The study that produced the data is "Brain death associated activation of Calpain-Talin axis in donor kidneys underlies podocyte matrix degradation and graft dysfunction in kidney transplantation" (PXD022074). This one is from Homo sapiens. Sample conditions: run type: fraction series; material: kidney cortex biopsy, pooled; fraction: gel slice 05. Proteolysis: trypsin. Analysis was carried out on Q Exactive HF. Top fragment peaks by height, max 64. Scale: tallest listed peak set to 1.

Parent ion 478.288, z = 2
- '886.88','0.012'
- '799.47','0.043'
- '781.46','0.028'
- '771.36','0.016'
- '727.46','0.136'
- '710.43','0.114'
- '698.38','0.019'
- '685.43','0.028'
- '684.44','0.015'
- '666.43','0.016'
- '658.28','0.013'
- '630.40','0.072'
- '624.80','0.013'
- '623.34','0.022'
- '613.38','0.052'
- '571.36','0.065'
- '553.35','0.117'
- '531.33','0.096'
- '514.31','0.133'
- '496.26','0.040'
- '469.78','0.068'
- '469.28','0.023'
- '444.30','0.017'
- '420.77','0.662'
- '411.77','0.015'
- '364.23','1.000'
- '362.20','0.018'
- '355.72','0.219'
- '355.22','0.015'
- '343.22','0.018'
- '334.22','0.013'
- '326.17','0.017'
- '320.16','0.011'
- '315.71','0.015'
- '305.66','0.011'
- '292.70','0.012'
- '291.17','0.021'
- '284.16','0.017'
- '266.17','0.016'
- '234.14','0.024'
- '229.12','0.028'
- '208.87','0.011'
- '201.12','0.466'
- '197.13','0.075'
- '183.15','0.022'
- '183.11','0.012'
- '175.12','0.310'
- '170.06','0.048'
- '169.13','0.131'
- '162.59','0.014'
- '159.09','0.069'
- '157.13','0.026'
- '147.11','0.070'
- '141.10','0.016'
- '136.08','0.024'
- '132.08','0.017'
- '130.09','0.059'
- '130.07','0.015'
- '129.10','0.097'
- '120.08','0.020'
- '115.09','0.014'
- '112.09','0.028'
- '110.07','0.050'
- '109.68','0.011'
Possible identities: {"DLPVSLRR": 0.99}
Modifications: none
Elemental formula: C41H74N14O12
Monoisotopic mass: 954.5611 Da
Intensity explained: 79%
Cleavages seen: 6 of 7
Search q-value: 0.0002
From protein: Angiotensin-converting enzyme (ACE, P12821)
Precursor neutral mass: 954.561 Da
Peak annotations: 175.12 y1 +R, 444.30 y3 +LR, 531.33 y4 +S, 266.17 y4^2, 630.40 y5 +V, 315.71 y5^2, 727.46 y6 +P, 364.23 y6^2, 420.77 y7^2 +L, 229.12 b2 +DL, 326.17 b3 +P, 781.46 b7, 514.31 y4-NH3, 613.38 y5-NH3, 710.43 y6-NH3, 355.22 y6-H2O^2, 355.72 y6-NH3^2, 411.77 y7-H2O^2, 201.12 a2, 469.28 precursor-H2O^2, 469.78 precursor-NH3^2, 169.13 PV-CO internal, 197.13 PV internal, 284.16 PVS internal, 553.35 PVSLR internal, 112.09 imm(R-NH3)